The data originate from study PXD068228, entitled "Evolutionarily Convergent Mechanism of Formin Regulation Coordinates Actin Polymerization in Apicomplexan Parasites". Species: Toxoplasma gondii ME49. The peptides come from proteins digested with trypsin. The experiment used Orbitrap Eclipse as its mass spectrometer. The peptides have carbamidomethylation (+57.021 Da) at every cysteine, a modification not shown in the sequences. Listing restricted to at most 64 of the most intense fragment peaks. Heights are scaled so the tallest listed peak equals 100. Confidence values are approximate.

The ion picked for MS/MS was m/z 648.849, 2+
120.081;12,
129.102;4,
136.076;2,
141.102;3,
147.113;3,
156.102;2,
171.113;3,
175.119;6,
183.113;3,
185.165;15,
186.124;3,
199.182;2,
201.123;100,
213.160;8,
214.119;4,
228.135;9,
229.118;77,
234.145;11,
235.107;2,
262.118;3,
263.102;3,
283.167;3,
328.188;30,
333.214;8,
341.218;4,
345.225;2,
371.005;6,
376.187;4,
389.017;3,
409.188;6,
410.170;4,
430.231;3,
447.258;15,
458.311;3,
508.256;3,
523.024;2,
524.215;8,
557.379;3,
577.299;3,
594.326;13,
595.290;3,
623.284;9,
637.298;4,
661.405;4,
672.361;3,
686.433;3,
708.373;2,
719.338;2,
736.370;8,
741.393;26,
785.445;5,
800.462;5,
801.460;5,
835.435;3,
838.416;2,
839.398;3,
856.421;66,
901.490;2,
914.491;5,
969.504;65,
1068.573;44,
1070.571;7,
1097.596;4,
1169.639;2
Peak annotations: 147.113 = y1, 234.145 = y2, 333.214 = y3, 447.258 = y4, 594.326 = y5, 741.393 = y6, 856.421 = y7, 969.504 = y8, 1068.573 = y9, 229.118 = b2, 328.188 = b3, 129.102 = y1-H2O, 430.231 = y4-NH3, 577.299 = y5-NH3, 838.416 = y7-H2O, 839.398 = y7-NH3, 201.123 = a2, 185.165 = internal IV-CO, 186.124 = internal NV-CO, 213.160 = internal IV, 214.119 = internal NV, 235.107 = internal DF-CO, 262.118 = internal FN, 263.102 = internal DF, 376.187 = internal LDF, 409.188 = internal FFN, 410.170 = internal DFF, 508.256 = internal FFNV, 524.215 = internal DFFN, 120.081 = imm. F
Peptide matches:
1. DIVLDFFNVSK: 90%
Mods: none; Monoisotopic mass: 1295.6762 Da; Share of listed intensity explained: 80%; Backbone bonds with an ion: 9 of 10; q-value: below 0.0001; Precursor neutral mass: 1295.683 Da
Probably co-isolated: VAIIGSSFVGVELAAAFHR, 3+, precursor 648.70. Ions: 171.113 = b2, 175.119 = y1, 672.361 = y6, 785.445 = y7, 914.491 = y8, 1070.571 = y10, 1169.639 = y11